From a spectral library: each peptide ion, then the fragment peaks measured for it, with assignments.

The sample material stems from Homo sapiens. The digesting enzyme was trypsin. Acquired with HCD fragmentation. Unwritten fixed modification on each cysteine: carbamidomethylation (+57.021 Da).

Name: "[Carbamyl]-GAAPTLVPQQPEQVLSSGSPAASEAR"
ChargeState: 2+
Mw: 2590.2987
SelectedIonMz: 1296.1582
data:
  122.327: 2
  123.160: 2
  145.969: 2
  146.096: 2
  147.300: 2
  156.193: 2
  170.023: 2
  172.072: 3  # b2
  181.098: 3  # internal PT-18
  199.108: 2  # internal PT
  205.684: 2
  206.662: 2
  213.342: 2
  226.118: 8  # internal PQ
  232.846: 2
  243.109: 15  # b3
  246.157: 4  # y2
  246.168: 2
  260.527: 2
  294.181: 14  # internal PTL-18
  312.192: 9  # internal PTL
  318.984: 2
  331.198: 4
  338.113: 2
  344.135: 2
  354.178: 8  # internal PQQ
  381.782: 2
  383.267: 6
  388.633: 2
  391.743: 2
  400.949: 2
  411.167: 2
  411.260: 13  # internal PTLV
  423.199: 17  # b5-18
  440.861: 2
  441.207: 10  # b5
  443.155: 2
  446.041: 2
  449.713: 2
  461.496: 2
  462.233: 3  # y4
  536.284: 19  # b6-18
  542.670: 2
  583.171: 2
  633.998: 2
  643.116: 2
  658.222: 2
  677.652: 2
  690.356: 3
  701.363: 6  # y7
  735.355: 5
  750.531: 2
  787.331: 3
  807.406: 3
  837.379: 2
  845.414: 4  # y9
  848.423: 3  # y17-18^2
  920.493: 4
  932.452: 6  # y10
  941.854: 2
  969.988: 7  # y19^2
  1000.677: 2
  1019.478: 9  # y11
  1132.576: 6  # y12
  1135.403: 3
  1155.516: 3
  1166.133: 2
  1231.644: 4  # y13
  1242.150: 2
  1300.247: 3
  1423.526: 3
  1585.780: 32  # y16
  1594.935: 2
  1614.955: 2
  1921.979: 4
  1938.950: 100  # y19
  1939.990: 7
ID confidence: very strong